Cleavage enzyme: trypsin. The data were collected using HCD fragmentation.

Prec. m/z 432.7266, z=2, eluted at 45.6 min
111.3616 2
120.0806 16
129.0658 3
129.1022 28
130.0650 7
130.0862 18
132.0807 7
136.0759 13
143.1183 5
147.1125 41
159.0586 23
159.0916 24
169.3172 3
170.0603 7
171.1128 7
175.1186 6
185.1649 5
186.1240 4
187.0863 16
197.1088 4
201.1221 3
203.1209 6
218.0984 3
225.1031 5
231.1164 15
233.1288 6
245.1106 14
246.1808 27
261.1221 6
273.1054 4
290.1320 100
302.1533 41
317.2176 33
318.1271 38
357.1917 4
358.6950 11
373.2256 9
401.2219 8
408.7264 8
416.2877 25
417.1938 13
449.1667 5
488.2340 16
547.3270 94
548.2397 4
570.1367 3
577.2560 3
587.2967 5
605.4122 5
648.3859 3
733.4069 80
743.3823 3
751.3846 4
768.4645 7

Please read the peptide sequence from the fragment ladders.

Precursor m/z 432.7266 at 2+ works out to 863.439 Da neutral mass.

y series read C-terminus first; origin at water plus a proton (19.018):
y1 147.1125: +128.0947 = K
y2 246.1808: +99.0683 = V
y3 317.2176: +71.0368 = A
y4 416.2877: +99.0701 = V
y5 547.3270: +131.0393 = M
y6 733.4069: +186.0799 = W
Subtracting the last y ion from MH+: 131.04 = M

Take a proton (1.007) as the start and read the b series from the N-terminus:
b2 318.1271: +317.1198 = possibly M + W (order not shown)
b3 449.1667: +131.0396 = M
b4 548.2397: +99.0730 = V
From: last b ion; to: whole peptide (MH+ - H2O); difference: 298.20 = residues not identified by this step

The peptide comes out as MWMVAVK, calculated mass 863.440 Da.

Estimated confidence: 99%
Labelled peaks: y1-H2O 129.1022; y1-NH3 130.0862; internal-VA-CO 143.1183; y1 147.1125; imm(W) 159.0916; internal-VA 171.1128; internal-MV-CO 203.1209; internal-MV 231.1164; y2 246.1808; a2 290.1320; internal-MVA 302.1533; y3 317.2176; b2 318.1271; y6-NH3++ 358.6950; internal-MVAV 401.2219; y4 416.2877; internal-WMV 417.1938; b3 449.1667; internal-WMVA 488.2340; y5 547.3270; b4 548.2397; y6 733.4069